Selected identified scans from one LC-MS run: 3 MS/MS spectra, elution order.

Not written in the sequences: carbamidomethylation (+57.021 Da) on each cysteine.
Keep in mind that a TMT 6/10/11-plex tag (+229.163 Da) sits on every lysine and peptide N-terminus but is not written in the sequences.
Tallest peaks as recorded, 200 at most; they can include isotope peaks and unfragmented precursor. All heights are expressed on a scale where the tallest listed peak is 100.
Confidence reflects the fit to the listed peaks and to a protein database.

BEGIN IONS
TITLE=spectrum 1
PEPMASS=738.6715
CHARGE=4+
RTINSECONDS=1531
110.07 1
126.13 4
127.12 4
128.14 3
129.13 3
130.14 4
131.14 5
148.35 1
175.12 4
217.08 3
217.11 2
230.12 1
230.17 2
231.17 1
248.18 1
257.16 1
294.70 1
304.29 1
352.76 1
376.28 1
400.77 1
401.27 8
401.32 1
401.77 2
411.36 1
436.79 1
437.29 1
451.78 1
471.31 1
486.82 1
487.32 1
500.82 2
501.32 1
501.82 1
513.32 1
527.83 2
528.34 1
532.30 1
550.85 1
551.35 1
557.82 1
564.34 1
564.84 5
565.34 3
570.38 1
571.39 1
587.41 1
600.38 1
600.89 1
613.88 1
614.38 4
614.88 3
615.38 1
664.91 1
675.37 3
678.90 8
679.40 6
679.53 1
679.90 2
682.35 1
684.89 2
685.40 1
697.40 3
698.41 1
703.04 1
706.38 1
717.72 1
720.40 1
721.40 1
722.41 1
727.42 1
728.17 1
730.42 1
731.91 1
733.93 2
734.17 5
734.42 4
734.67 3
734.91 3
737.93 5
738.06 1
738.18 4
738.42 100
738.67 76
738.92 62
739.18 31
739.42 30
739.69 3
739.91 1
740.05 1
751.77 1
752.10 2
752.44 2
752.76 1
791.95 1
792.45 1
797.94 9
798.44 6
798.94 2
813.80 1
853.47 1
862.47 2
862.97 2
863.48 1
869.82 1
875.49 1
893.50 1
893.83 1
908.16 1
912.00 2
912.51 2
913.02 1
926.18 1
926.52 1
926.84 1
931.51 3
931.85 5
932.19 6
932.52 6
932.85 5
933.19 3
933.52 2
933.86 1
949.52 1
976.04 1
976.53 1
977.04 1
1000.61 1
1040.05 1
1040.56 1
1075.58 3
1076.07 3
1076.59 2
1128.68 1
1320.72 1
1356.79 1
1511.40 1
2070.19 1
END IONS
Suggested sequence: VKDAQQVEPEGQEKPSPAAVR via the M+1 peak (almost certain)
Fragment annotation: 126.13 (reporter ion); 127.12 (reporter ion); 128.14 (reporter ion); 129.13 (reporter ion); 130.14 (reporter ion); 131.14 (reporter ion); 175.12 (y1+); 230.17 (tag ion); 231.17 (tag ion isotope); 257.16 (y5++); 401.27 (b3++); 401.77 (b3++ isotope); 436.79 (b4++); 437.29 (b4++ isotope); 500.82 (b5++); 501.32 (b5++ isotope); 501.82 (b5++ 2nd isotope); 513.32 (y5+); 527.83 (y8++); 532.30 (y13+++); 564.84 (b6++); 565.34 (b6++ isotope); 614.38 (b7++); 614.88 (b7++ isotope); 615.38 (b7++ 2nd isotope); 678.90 (b8++); 679.40 (b8++ isotope); 679.90 (b8++ 2nd isotope); 684.89 (y11++); 697.40 (y7+); 698.41 (y7+ isotope); 727.42 (b9++); 733.93 (precursor-H2O++++); 734.17 (precursor-NH3++++); 734.42 (precursor-NH3++++ isotope); 734.67 (precursor-NH3++++ 2nd isotope); 738.42 (precursor++++); 738.67 (precursor++++ isotope); 738.92 (precursor++++ 2nd isotope); 739.18 (precursor++++ 3rd isotope); 752.10 (b14+++); 752.44 (b14+++ isotope); 791.95 (b10++); 792.45 (b10++ isotope); 797.94 (y13++); 798.44 (y13++ isotope); 798.94 (y13++ 2nd isotope); 853.47 (y14-H2O++); 862.47 (y14++); 862.97 (y14++ isotope); 863.48 (y14++ 2nd isotope); 875.49 (b12-H2O++); 912.00 (y15++); 912.51 (y15++ isotope); 913.02 (y15++ 2nd isotope); 926.18 (b20+++); 976.04 (y16++); 976.53 (y16++ isotope); 1000.61 (b5+); 1040.05 (y17++); 1040.56 (y17++ isotope); 1075.58 (y18++); 1128.68 (b6+); 1356.79 (b8+)

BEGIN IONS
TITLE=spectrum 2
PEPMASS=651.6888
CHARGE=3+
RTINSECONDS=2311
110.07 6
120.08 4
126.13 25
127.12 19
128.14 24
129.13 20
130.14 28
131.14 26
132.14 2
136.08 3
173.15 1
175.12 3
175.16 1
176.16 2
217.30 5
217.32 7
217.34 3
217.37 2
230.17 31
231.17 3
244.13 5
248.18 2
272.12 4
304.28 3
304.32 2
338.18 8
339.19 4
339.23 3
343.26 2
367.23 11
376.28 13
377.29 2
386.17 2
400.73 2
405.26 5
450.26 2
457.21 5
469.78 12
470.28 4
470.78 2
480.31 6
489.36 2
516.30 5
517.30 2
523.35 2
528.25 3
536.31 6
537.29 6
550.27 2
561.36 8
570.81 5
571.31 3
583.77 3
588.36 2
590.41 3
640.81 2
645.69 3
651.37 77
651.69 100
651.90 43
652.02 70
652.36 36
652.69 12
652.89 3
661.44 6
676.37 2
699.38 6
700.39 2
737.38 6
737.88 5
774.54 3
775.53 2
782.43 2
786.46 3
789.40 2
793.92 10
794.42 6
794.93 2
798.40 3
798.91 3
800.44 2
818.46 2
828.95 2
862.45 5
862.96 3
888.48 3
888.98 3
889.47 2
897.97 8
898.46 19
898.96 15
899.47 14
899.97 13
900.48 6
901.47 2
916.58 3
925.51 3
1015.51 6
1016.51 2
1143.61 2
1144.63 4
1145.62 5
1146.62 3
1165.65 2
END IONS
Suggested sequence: HIFGESDELIGQK + a sodium ion in place of a proton (+21.982 Da) (site open) (highly likely)
Fragment annotation: 110.07 (Imm-H); 120.08 (Imm-F); 126.13 (reporter ion); 127.12 (reporter ion); 128.14 (reporter ion); 129.13 (reporter ion); 130.14 (reporter ion); 131.14 (reporter ion); 132.14 (reporter ion isotope); 230.17 (tag ion); 231.17 (tag ion isotope); 339.23 (a1+); 367.23 (b1+); 376.28 (y1+); 469.78 (y6++); 470.28 (y6++ isotope); 470.78 (y6++ 2nd isotope); 480.31 (b2+); 561.36 (y3+); 570.81 (y8++); 571.31 (y8++ isotope); 583.77 (b8++); 645.69 (precursor-H2O+++); 651.69 (precursor+++); 652.02 (precursor+++ isotope); 652.36 (precursor+++ 2nd isotope); 652.69 (precursor+++ 3rd isotope); 737.38 (y11++); 737.88 (y11++ isotope); 789.40 (b12++); 793.92 (y12++); 794.42 (y12++ isotope); 1015.51 (b7+); 1016.51 (b7+ isotope)

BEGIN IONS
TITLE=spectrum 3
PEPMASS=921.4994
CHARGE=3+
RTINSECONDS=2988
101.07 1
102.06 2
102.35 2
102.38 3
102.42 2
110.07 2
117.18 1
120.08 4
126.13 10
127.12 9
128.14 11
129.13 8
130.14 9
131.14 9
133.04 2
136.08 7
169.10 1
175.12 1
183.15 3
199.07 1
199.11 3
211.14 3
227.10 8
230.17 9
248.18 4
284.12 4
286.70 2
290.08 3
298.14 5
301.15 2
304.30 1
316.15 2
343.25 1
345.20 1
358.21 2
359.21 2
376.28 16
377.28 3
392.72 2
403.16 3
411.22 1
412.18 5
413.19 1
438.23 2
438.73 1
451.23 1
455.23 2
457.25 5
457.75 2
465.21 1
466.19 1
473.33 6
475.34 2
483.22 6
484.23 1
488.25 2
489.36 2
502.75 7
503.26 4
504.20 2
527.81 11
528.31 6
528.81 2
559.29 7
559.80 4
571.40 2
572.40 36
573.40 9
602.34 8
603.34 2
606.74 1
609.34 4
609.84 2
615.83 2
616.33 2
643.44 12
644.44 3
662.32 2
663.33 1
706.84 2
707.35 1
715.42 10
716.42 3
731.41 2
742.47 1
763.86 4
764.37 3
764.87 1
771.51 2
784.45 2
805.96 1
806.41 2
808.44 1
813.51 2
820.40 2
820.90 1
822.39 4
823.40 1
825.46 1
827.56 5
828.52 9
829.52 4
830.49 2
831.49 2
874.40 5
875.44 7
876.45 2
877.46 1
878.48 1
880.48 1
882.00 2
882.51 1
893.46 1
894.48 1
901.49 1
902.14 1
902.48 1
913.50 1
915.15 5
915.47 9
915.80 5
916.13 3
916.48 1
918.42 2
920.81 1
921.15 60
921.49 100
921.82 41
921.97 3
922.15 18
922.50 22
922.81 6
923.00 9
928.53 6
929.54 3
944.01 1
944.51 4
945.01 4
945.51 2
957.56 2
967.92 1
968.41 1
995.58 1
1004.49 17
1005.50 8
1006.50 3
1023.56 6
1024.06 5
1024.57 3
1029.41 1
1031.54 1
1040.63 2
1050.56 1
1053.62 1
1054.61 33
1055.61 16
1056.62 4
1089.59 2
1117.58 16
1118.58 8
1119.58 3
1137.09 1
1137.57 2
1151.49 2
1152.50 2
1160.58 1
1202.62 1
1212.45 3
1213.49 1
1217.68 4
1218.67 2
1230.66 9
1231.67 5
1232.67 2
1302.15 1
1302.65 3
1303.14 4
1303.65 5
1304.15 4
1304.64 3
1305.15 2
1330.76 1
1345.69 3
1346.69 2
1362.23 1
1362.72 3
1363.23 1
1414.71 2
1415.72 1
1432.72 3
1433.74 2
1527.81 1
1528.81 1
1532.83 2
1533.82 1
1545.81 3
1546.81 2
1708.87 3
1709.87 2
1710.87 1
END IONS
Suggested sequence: DGTVLCELIN[+0.9840]SLYPEGQAPVK (almost certain)
Fragment annotation: 101.07 (Imm-Q); 102.06 (Imm-E); 126.13 (reporter ion); 127.12 (reporter ion); 128.14 (reporter ion); 129.13 (reporter ion); 130.14 (reporter ion); 131.14 (reporter ion); 133.04 (Imm-C(cam)); 136.08 (Imm-Y); 169.10 (int(AP)); 199.11 (int(PE-CO)); 227.10 (int(PE)); 230.17 (tag ion); 284.12 (int(PEG)); 286.70 (y3++); 290.08 (int(CE)); 298.14 (int(IN[+0.9840]S-H2O)); 316.15 (int(IN[+0.9840]S)); 345.20 (b1+); 376.28 (y1+); 377.28 (y1+ isotope); 403.16 (int(LCE)); 412.18 (int(PEGQ)); 475.34 (y2+); 483.22 (int(PEGQA)); 484.23 (int(PEGQA) isotope); 527.81 (y8++); 528.31 (y8++ isotope); 528.81 (y8++ 2nd isotope); 572.40 (y3+); 573.40 (y3+ isotope); 602.34 (b4+); 603.34 (b4+ isotope); 609.34 (y9++); 609.84 (y9++ isotope); 643.44 (y4+); 644.44 (y4+ isotope); 715.42 (b5+); 716.42 (b5+ isotope); 828.52 (y6+); 829.52 (y6+ isotope); 944.51 (y15++); 945.01 (y15++ isotope); 945.51 (y15++ 2nd isotope); 957.56 (y7+); 1004.49 (b7+); 1005.50 (b7+ isotope); 1006.50 (b7+ 2nd isotope); 1054.61 (y8+); 1055.61 (y8+ isotope); 1056.62 (y8+ 2nd isotope); 1089.59 (a8+); 1117.58 (b8+); 1118.58 (b8+ isotope); 1119.58 (b8+ 2nd isotope); 1217.68 (y9+); 1218.67 (y9+ isotope); 1230.66 (b9+); 1231.67 (b9+ isotope); 1232.67 (b9+ 2nd isotope); 1330.76 (y10+); 1345.69 (b10+); 1346.69 (b10+ isotope); 1414.71 (b11-H2O+); 1415.72 (b11-H2O+ isotope); 1432.72 (b11+); 1532.83 (y12+); 1533.82 (y12+ isotope); 1545.81 (b12+); 1546.81 (b12+ isotope); 1708.87 (b13+); 1709.87 (b13+ isotope); 1710.87 (b13+ 2nd isotope)

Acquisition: The material is from Rattus norvegicus. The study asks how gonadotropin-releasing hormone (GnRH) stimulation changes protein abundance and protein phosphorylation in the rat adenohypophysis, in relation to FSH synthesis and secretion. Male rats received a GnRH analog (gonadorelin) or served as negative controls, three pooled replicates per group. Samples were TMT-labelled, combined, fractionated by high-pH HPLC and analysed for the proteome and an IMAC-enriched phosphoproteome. Peptides were generated by digestion with trypsin. Acquisition details: instrument Q Exactive HF, fragmentation HCD.